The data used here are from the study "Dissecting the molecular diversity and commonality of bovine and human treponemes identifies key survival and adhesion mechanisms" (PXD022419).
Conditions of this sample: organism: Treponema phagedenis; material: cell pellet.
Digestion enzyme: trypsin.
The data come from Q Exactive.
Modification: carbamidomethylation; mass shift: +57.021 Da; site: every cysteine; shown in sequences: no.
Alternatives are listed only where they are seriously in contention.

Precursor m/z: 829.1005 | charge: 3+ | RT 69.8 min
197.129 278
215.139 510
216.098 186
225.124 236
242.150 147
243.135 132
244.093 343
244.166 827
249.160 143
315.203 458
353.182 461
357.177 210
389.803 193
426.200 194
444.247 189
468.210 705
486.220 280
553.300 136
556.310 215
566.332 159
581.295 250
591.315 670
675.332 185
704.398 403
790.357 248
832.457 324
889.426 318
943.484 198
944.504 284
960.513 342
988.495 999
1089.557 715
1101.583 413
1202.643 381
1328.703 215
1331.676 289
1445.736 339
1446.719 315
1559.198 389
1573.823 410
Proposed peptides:
* ELQDILAEKNELEQQIFEAPK | 99%
PTMs: none
Calculated monoisotopic mass: 2484.2748 Da
Precursor error: +2.0 ppm
Share of listed intensity explained: 66%
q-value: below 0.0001
Neutral mass: 2484.280 Da
Residues whose order the peaks leave open: E1-L2, Q3-D4, I5-E8, P20-K21
Matched peaks: 244.166 (y2+), 315.203 (y3+), 444.247 (y4+), 591.315 (y5+), 704.398 (y6+), 832.457 (y7+), 960.513 (y8+), 1089.557 (y9+), 1202.643 (y10+), 1331.676 (y11+), 1445.736 (y12+), 1573.823 (y13+), 243.135 (b2+), 486.220 (b4+), 943.484 (y8-NH3+), 225.124 (b2-H2O+), 353.182 (b3-H2O+), 468.210 (b4-H2O+), 581.295 (b5-H2O+), 215.139 (a2+), 216.098 (internal QD-CO), 242.150 (internal LQ), 244.093 (internal QD), 357.177 (internal LQD)